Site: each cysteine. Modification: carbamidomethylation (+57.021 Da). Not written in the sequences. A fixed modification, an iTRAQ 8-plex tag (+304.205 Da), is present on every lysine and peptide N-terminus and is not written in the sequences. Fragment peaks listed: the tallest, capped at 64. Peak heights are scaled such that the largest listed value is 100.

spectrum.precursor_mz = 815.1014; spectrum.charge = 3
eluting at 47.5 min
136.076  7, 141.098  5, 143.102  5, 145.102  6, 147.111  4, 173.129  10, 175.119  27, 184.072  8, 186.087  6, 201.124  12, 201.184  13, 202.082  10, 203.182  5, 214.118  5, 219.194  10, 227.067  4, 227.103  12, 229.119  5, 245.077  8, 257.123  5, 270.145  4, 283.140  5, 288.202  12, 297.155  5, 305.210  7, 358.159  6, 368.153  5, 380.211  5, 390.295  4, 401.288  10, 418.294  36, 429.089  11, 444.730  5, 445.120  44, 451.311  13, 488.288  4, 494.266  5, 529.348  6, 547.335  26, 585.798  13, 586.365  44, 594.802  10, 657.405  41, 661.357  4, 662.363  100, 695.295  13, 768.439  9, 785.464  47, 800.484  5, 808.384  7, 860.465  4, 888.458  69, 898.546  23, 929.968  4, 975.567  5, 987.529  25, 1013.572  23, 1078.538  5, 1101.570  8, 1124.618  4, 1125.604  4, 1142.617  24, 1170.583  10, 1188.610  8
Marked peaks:
b3	662.363
b5	888.458
y7	785.464
y5	586.365
y6	657.405
b1	418.294
y1	175.119
b2	547.335
b6	987.529
y10	1142.617
y9	1013.572
y8	898.546
y2	288.202
int SI	201.124
int PE	227.103
b8-H2O	1170.583
int NS	202.082
y3	401.288
int SI-CO	173.129
y7-NH3	768.439
b7	1101.570
int ED	245.077
b8	1188.610
int NS-H2O	184.072
cleaved tag	305.210
int GQ	186.087
int IED	358.159
y4	529.348
int QAG	257.123
int VN	214.118
int EV	229.119
a1	390.295
y10-NH3	1125.604
int ED-H2O	227.067
a5	860.465
y10-H2O	1124.618
Leading candidate: IEDPEVNSIEDIQAGQLLR (prob. 0.99)
Formula: C98[13C]7H175N28[15N]O37
Calculated monoisotopic mass: 2442.2909 Da
Precursor error: -3.5 ppm
Share of listed intensity explained: 75%
Backbone bonds with an ion: 17 of 18
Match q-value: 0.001

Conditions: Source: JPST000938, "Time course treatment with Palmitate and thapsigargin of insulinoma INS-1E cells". Organism: Rattus rattus. Recorded for this sample: material: INS-1E insulinoma cells; strain: INS-1E. Proteolysis was carried out with trypsin. Data were collected with HCD fragmentation on LTQ Orbitrap Velos.